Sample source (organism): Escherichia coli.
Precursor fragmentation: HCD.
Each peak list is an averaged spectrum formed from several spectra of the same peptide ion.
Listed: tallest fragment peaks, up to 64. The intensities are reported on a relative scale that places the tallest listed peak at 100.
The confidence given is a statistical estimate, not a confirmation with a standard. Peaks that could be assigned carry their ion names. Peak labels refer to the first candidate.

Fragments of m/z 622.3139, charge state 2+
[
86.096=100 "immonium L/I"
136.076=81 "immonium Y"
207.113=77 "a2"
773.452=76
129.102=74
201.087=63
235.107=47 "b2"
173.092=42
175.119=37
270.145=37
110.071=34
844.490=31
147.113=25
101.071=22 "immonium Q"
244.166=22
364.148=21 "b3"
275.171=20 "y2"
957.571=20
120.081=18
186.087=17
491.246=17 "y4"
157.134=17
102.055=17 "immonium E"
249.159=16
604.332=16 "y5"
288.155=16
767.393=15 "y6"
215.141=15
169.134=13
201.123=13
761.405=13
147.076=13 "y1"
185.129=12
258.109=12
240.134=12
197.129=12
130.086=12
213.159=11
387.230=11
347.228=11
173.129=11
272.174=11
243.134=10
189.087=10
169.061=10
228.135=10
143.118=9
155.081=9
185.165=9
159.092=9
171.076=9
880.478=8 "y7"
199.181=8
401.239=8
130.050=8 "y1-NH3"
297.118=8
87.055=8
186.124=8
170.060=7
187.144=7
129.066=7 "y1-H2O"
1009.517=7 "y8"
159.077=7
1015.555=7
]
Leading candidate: AYELYLSEKQ (confident, 99%)
PTMs: none | Chemical formula: C57H86N12O19 | Calculated mass: 1242.6132 Da | Bond coverage: 7 of 9 | From protein: 3-hydroxy-5-phosphonooxypentane-2,4-dione thiolase (lsrF, P76143) | Position in protein: 282-291 | Species: Escherichia coli